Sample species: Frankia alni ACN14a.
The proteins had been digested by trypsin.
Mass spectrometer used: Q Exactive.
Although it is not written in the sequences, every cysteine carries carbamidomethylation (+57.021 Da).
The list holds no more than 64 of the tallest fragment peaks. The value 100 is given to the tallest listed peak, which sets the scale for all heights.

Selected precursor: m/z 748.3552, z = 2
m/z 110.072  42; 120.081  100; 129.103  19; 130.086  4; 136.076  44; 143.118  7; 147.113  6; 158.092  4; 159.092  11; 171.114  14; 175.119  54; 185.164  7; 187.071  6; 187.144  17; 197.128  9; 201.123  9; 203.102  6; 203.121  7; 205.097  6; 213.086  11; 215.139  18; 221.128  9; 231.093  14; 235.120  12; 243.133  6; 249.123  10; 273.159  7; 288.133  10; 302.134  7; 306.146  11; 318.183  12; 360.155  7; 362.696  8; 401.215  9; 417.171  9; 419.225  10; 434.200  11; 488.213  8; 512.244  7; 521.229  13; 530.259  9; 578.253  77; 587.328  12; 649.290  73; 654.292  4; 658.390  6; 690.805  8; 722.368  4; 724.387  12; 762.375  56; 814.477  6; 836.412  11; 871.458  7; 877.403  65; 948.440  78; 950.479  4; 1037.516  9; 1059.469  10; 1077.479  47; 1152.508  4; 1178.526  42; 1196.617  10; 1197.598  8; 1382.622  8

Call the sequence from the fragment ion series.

The 2+ precursor ion, m/z 748.3552, has neutral mass 1494.696 Da.

y series, C-terminal end first, starting from the mass of water plus a proton (19.018):
y1 175.119: +156.101 = R
y? 434.200: +259.081 = a gap that could be C(+57.02) + V, or M + Q
y? 521.229: +87.029 = S
y? 578.253: +57.024 = G
y? 649.290: +71.037 = A
y? 762.375: +113.085 = L/I
y? 877.403: +115.028 = D
y? 948.440: +71.037 = A
y? 1077.479: +129.039 = E
y? 1178.526: +101.047 = T
y? 1382.622: +204.096 = a gap that could be F + G
Taking the last y ion from MH+ leaves 113.08 = L/I

b series, N-terminal end first, starting from the mass of a proton (1.007):
b2 171.114: +170.107 = a gap that could be A + V, or G + L/I
b3 318.183: +147.069 = F

The complement of y 1382.622 lies 57.03 from b 171.114: G

These singly charged ions give only part of the sequence: LGFTEADLAGS{259.081}R. Mass does not tell L from I, so L stands for either.

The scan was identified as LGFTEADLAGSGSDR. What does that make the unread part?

GSD accounts for the 259.081 gap (calc. 259.080).
Peptide mass: 1494.695 Da (calculated).

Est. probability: 99%
Peak assignments:
175.119 y(1)
434.200 y(4)
521.229 y(5)
578.253 y(6)
649.290 y(7)
762.375 y(8)
877.403 y(9)
948.440 y(10)
1077.479 y(11)
1178.526 y(12)
1382.622 y(14)
171.114 b(2)
318.183 b(3)
158.092 y(1)-NH3
360.155 y(3)-NH3
417.171 y(4)-NH3
1059.469 y(11)-H2O
654.292 y(13)-H2O^2+
401.215 b(4)-H2O
530.259 b(5)-H2O
143.118 a(2)
187.071 internal AD
205.097 internal GF
221.128 internal FT-CO
249.123 internal FT
288.133 internal GFT-H2O
302.134 internal TEA
306.146 internal GFT
120.081 Imm-F